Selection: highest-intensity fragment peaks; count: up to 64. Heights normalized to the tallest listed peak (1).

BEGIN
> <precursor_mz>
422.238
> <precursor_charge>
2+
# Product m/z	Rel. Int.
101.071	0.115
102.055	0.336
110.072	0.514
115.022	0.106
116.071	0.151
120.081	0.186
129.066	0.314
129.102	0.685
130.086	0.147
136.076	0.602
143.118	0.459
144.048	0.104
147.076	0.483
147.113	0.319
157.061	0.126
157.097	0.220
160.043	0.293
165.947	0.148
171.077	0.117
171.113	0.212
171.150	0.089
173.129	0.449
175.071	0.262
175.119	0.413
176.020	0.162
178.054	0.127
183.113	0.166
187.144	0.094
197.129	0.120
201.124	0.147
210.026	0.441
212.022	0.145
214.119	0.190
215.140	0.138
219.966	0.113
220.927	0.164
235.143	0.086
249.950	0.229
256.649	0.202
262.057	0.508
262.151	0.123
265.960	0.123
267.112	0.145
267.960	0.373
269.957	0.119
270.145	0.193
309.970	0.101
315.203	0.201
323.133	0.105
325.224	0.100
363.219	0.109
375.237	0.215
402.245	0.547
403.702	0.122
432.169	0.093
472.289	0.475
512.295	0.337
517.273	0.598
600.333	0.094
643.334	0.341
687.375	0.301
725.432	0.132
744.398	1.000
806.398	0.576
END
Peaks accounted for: 175.119 = y1 +R, 402.245 = y4 +GIG, 517.273 = y5 +N[Deamidated], 687.375 = y7 +GI, 744.398 = y8 +G, 157.097 = b2 +VG, 214.119 = b3 +G, 129.102 = a2
Leading candidate: VGGIN[Deamidated]GIGR
Confidence: 99%
Chemical formula: C35H62N12O12 | Bond coverage: 6 of 8 | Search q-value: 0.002

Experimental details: The protease used was trypsin. Spectrometer: Orbitrap Fusion. Note that fragments of known charge are reported as if singly charged.